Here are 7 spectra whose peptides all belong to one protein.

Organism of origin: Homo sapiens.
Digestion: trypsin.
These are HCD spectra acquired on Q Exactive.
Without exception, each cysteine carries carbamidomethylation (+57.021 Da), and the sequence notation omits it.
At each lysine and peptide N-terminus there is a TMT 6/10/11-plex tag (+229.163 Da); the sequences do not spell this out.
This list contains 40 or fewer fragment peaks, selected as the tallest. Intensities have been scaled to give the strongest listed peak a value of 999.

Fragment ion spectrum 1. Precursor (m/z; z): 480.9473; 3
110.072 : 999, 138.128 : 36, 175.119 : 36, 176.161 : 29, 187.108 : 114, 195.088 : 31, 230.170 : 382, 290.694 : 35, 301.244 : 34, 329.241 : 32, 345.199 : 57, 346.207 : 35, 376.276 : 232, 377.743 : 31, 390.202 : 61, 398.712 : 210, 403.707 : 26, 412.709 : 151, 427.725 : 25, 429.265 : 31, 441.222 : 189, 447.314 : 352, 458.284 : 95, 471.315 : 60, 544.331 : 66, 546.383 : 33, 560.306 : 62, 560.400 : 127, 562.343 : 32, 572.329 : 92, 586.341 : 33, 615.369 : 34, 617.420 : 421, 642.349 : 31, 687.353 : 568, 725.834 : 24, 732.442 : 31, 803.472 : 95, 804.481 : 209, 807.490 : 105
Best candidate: VENDHGIAK
Confidence: 99%
Fragment ions:
110.072  H immonium
195.088  internal HG
230.170  whole tag
301.244  a1
329.241  b1
376.276  y1
377.743  y5++
403.707  b5-H2O++
412.709  b5++
441.222  b6++
447.314  y2
458.284  b2
544.331  a3
560.400  y3
572.329  b3
617.420  y4
687.353  b4

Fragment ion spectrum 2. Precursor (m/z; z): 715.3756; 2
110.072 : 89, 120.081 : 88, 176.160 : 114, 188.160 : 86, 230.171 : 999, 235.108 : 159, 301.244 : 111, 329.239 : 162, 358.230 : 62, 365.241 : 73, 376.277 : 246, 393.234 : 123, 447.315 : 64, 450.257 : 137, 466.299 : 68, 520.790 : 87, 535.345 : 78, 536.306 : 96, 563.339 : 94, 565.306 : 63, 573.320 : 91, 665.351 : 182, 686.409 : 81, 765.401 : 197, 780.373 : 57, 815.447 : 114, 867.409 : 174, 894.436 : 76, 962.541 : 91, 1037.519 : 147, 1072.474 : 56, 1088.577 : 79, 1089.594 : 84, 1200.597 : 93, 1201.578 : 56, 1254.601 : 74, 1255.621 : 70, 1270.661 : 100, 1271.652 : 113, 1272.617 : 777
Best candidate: YGISDECK
Confidence: 99%
Fragment ions:
230.171  whole tag
365.241  a1
376.277  y1
393.234  b1
450.257  b2
535.345  a3
536.306  y2
563.339  b3
665.351  y3
765.401  b5
780.373  y4
867.409  y5
894.436  b6
1037.519  y7

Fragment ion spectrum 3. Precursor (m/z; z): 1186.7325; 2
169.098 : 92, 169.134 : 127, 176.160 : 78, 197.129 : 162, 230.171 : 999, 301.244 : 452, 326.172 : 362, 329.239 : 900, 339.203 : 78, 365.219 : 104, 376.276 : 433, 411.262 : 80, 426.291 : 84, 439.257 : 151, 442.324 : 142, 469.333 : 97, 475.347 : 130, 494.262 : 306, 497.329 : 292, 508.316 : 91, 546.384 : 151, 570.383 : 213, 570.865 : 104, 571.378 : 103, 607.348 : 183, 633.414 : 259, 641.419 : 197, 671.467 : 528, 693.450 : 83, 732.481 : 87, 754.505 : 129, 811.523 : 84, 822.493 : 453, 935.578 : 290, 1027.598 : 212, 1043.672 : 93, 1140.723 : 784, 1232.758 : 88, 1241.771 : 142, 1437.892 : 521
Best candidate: VPAPVEIPVTPPTLVSGLK
Confidence: 99%
Fragment ions:
169.098  internal PA
169.134  internal PV-CO
197.129  internal PV
230.171  whole tag
301.244  a1
326.172  internal PVE
329.239  b1
365.219  internal PAPV
376.276  y1
411.262  internal IPVT
426.291  b2
439.257  internal PVEI
469.333  a3
494.262  internal PAPVE
497.329  b3
508.316  internal PPTLV
546.384  y3
570.865  y9++
607.348  internal PAPVEI
633.414  y4
693.450  b5
732.481  y5
822.493  b6
935.578  b7
1043.672  y8
1140.723  y9
1232.758  b10
1241.771  y10
1437.892  y12

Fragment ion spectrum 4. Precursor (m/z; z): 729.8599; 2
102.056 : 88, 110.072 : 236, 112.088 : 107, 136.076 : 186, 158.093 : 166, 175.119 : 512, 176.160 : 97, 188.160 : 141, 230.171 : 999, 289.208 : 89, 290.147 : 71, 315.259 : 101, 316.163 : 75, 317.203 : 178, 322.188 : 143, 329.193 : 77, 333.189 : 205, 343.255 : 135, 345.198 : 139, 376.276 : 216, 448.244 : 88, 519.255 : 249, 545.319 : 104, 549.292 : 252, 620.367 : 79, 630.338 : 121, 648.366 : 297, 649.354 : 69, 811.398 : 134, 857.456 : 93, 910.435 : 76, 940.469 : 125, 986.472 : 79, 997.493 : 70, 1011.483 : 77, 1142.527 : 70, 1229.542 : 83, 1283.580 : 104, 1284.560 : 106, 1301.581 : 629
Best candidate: SMTVYEGESAR
Confidence: 99%
Fragment ions:
102.056  E immonium
112.088  R-NH3 immonium
136.076  Y immonium
158.093  y1-NH3
175.119  y1
230.171  whole tag
289.208  a1
316.163  y3-NH3
317.203  b1
333.189  y3
448.244  b2
519.255  y5
549.292  b3
620.367  a4
648.366  b4
910.435  y8
940.469  b6
997.493  b7
1011.483  y9
1142.527  y10

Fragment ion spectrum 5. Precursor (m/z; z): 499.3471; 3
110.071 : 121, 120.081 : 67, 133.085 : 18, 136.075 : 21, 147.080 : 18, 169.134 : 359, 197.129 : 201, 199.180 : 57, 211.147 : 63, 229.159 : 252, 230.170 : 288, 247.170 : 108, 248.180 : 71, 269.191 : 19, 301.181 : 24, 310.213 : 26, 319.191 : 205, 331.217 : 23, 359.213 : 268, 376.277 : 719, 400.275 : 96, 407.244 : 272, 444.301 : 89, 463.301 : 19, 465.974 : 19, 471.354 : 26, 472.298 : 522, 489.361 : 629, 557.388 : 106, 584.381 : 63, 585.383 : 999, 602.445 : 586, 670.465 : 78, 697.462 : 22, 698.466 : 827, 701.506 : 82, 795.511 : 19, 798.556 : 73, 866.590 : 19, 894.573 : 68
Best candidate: ELLLPVLIK
Confidence: 99%
Fragment ions:
169.134  internal PV-CO
197.129  internal PV
230.170  whole tag
310.213  internal LPV
331.217  a1
359.213  b1
376.277  y1
444.301  a2
471.354  y2-H2O
472.298  b2
489.361  y2
557.388  a3
585.383  b3
602.445  y3
698.466  b4

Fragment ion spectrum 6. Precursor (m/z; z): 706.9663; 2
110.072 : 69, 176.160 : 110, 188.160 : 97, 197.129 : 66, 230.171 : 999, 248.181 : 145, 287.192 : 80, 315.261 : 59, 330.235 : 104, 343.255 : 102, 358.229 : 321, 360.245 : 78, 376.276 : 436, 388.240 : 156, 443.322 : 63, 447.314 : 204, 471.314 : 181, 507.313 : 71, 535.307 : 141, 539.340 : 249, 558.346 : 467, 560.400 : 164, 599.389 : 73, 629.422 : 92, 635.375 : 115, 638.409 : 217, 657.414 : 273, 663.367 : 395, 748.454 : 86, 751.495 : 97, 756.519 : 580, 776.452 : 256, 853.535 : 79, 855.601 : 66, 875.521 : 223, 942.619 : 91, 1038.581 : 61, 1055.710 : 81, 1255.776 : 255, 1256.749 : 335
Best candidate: QLSVPVIAK
Confidence: 99%
Fragment ions:
197.129  internal VP
230.171  whole tag
330.235  y4++
358.229  b1
376.276  y1
443.322  a2
447.314  y2
471.314  b2
558.346  b3
560.400  y3
629.422  a4
657.414  b4
756.519  y5
853.535  b6
942.619  y7
1055.710  y8

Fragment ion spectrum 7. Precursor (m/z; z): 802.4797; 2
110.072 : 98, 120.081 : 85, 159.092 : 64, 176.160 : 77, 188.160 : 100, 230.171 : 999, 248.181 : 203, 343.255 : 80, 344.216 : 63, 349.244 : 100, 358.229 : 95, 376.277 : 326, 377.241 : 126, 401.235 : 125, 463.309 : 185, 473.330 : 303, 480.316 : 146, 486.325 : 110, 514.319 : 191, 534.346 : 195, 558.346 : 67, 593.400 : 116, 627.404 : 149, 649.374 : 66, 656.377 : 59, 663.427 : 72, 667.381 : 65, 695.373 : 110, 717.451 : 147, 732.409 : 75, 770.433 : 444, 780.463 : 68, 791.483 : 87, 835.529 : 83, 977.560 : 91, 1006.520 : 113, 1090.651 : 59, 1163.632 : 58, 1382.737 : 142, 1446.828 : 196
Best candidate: NGILWQTVSK
Confidence: 90%
Fragment ions:
159.092  W immonium
230.171  whole tag
344.216  b1
376.277  y1
401.235  b2
463.309  y2
486.325  a3
514.319  b3
627.404  b4
663.427  y4
791.483  y5
977.560  y6
1090.651  y7

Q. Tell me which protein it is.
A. Titin (TTN, Q8WZ42).